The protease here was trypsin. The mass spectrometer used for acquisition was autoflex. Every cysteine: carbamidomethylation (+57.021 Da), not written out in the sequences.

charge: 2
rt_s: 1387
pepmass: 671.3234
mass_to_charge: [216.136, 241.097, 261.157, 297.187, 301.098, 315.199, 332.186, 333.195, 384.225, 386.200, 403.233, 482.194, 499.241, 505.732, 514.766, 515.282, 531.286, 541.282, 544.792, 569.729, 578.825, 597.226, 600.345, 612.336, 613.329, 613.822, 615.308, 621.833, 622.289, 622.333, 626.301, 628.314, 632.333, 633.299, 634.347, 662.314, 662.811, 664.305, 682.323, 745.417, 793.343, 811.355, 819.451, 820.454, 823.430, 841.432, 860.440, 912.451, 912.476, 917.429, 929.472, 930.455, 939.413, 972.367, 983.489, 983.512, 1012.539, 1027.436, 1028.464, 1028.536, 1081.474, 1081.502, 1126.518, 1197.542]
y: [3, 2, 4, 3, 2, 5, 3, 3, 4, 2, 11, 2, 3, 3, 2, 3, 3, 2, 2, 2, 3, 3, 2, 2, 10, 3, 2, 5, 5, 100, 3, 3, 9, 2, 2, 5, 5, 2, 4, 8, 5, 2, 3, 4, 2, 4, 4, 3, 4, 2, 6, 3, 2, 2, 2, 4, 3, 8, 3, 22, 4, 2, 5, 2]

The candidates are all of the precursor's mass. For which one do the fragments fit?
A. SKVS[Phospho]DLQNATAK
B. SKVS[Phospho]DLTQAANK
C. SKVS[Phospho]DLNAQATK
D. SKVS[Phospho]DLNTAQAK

B, SKVS[Phospho]DLTQAANK. Totals of matched b and y ions: 9 for A, 16 for B, 9 for C and 9 for D.

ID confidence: confident
Assigned peaks:
622.333,prec-H3PO4++
1028.536,y10-H3PO4
403.233,y4
632.333,y6
745.417,y7
1027.436,y9
929.472,y9-H3PO4
662.811,prec-NH3++
662.314,prec-H2O++
793.343,b7-H2O
1126.518,y10
315.199,b3
261.157,y2
912.476,b9-H3PO4
384.225,b4-H3PO4
983.512,b10-H3PO4
841.432,b8-H3PO4
860.440,y8
297.187,b3-H2O
505.732,b9++
531.286,y5
216.136,b2
578.825,y11-H3PO4++
597.226,b5
811.355,b7
939.413,b8
612.336,b6-H3PO4
482.194,b4
1081.502,b10
514.766,y10-H3PO4++
386.200,y4-NH3
615.308,y6-NH3